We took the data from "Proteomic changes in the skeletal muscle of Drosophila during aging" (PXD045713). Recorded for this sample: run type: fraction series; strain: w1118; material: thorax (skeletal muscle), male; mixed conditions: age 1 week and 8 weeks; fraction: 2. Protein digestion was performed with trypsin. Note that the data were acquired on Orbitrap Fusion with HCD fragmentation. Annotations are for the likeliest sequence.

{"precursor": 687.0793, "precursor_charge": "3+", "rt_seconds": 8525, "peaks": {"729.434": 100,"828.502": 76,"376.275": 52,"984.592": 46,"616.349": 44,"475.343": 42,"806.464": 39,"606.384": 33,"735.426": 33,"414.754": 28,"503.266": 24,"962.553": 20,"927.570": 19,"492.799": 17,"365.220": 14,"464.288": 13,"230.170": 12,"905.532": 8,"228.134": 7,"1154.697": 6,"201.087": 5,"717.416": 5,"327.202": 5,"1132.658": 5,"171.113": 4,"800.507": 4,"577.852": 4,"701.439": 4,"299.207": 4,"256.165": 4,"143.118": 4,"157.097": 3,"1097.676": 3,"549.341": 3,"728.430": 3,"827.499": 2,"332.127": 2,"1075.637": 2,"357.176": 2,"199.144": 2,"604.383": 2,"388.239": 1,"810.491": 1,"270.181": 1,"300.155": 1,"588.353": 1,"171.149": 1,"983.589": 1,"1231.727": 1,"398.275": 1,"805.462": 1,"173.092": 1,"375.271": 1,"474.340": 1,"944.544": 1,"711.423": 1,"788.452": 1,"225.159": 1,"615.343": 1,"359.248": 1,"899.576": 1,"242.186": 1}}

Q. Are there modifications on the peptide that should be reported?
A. Yes, it bears a TMT 6/10/11-plex tag on the N-terminus and a TMT 6/10/11-plex tag on K16.

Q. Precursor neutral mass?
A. Applying (m/z − 1.00728) × 3 yields 2058.216 Da.

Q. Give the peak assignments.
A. int(GI-CO) 143.118; int(VG) 157.097; int(GI) 171.113; int(VV-CO) 171.149; int(AE-CO) 173.092; int(VV) 199.144; int(AE) 201.087; int(GIG) 228.134; whole tag 230.170; int(VVG) 256.165; int(VGI) 270.181; int(ADI) 300.155; int(VGIG) 327.202; int(AEM) 332.127; int(GVAE) 357.176; y1-NH3+ 359.248; y1+ 376.275; b2+ 388.239; y2+ 475.343; b3+ 503.266; a4+ 588.353; y3+ 606.384; b4+ 616.349; a5+ 701.439; b5-H2O+ 711.423; y4-H2O+ 717.416; b5+ 729.434; y4+ 735.426; y5-H2O+ 788.452; a6+ 800.507; y5+ 806.464; b6-H2O+ 810.491; y14-H2O++ 827.499; b6+ 828.502; a7+ 899.576; y6+ 905.532; b7+ 927.570; y7-H2O+ 944.544; y7+ 962.553; b8+ 984.592; y8+ 1075.637; b9+ 1097.676; y9+ 1132.658; b10+ 1154.697; y10+ 1231.727

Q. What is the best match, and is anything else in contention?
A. [TMT6plex]-SADILVVGIGVAEMVK[TMT6plex]
Assignment confidence: 0.99

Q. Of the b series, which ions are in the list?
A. b2, b3, b4, b5, b6, b7, b8, b9 and b10.